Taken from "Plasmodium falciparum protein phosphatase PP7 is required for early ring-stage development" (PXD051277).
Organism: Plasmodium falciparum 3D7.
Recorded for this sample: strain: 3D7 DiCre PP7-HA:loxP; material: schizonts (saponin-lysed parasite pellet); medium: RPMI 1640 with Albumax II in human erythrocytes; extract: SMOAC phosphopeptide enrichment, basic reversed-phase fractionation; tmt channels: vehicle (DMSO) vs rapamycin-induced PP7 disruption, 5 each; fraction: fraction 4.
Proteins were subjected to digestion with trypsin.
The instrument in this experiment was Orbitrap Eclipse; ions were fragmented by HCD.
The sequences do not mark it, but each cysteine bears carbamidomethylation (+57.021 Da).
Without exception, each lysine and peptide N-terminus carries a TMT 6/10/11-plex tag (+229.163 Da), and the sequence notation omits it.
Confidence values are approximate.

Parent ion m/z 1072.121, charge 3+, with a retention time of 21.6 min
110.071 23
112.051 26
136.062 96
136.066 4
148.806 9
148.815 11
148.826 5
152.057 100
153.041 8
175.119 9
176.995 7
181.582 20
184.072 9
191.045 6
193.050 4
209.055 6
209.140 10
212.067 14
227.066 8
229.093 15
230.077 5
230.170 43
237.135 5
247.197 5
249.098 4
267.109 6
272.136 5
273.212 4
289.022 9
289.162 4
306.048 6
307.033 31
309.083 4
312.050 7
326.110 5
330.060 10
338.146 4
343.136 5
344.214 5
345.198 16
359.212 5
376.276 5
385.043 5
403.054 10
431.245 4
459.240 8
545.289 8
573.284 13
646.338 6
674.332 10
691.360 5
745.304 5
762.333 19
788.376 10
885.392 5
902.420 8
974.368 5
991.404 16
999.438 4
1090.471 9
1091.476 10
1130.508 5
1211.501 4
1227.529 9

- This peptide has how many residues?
  Residues: 26.

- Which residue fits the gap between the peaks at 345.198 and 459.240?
  Taking the difference yields 114.042, in agreement with asparagine (N), residue mass 114.043.

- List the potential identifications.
  DNNTNNNNNNSNNNAEHVNDNMNNNR
Conf.: 99%

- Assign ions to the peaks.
  110.071: Imm-H; 175.119: y_1; 230.170: whole tag; 272.136: y_2-NH3; 289.162: y_2; 338.146: AEH internal; 343.136: NNN internal; 345.198: b_1; 431.245: a_2; 459.240: b_2; 545.289: a_3; 573.284: b_3; 646.338: a_4; 674.332: b_4; 745.304: y_6-NH3; 762.333: y_6; 788.376: b_5; 885.392: b_6-NH3; 902.420: b_6; 974.368: y_8-NH3; 991.404: y_8; 999.438: b_7-NH3; 1090.471: y_9; 1091.476: y_9 iso1; 1130.508: b_8; 1227.529: y_10

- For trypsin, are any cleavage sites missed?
  Missed sites: 0.